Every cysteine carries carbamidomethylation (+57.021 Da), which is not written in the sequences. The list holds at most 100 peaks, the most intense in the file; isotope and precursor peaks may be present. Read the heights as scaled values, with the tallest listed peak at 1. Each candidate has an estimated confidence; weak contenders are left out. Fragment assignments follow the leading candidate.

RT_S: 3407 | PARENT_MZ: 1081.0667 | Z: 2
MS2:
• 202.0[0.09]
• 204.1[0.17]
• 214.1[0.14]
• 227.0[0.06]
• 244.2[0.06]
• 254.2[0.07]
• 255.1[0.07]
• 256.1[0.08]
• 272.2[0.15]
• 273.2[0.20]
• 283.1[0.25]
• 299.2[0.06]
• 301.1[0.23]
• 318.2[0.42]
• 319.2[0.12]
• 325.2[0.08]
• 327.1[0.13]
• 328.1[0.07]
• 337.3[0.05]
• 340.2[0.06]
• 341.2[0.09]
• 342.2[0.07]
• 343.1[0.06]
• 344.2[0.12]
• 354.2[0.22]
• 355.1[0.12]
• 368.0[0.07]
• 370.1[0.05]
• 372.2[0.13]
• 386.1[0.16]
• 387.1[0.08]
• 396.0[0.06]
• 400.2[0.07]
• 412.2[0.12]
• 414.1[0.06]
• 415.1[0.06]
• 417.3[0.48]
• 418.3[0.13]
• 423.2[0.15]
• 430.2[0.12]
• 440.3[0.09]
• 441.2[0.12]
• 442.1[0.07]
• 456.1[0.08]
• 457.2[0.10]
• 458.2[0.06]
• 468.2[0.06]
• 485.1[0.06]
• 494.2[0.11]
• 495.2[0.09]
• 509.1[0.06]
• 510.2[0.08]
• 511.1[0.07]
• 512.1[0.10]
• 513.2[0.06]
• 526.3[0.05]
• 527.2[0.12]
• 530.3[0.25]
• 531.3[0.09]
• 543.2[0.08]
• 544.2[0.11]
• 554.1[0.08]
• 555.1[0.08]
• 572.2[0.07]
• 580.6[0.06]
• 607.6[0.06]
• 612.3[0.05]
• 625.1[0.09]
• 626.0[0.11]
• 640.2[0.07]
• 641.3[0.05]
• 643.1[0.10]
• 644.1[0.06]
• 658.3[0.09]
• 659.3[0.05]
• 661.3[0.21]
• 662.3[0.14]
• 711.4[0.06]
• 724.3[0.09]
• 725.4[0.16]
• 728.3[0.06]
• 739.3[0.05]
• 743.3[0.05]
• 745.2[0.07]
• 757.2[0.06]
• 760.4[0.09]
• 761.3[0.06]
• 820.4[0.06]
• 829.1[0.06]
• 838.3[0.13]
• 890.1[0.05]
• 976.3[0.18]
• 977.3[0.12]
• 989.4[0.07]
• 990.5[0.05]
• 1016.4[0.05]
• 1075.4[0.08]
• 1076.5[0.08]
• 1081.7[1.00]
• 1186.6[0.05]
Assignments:
y2 +GK	204.1
y3 +N	318.2
y4 +V	417.3
y5 +I	530.3
y6 +M	661.3
y7 +V	760.4
y9 +SE	976.3
b2 +VN	214.1
b3 +S	301.1
b4 +A	372.2
b6 +LS	572.2
y4-NH3	400.2
y7-NH3	743.3
y11-NH3	1186.6
b3-H2O	283.1
b4-H2O	354.2
b5-NH3	468.2
b8-NH3	739.3
a3	273.2
a4	344.2
a5	457.2
y4 isotope	418.3
y5 isotope	531.3
y9 isotope	977.3
Match: VNSALSALSDQVSEVMIVNGK
How sure: secure
Chemical formula: C91H157N25O33S
Cleavages seen: 11 of 20
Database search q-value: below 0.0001
Species: Bacillus subtilis

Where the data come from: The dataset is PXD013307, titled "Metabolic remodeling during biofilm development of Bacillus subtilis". Sample: Bacillus subtilis subsp. subtilis NCIB 3610 = ATCC 6051 = DSM 10. Digestion was done with trypsin. Precursor fragmentation: HCD. Fragment m/z values are accurate only to about 0.5.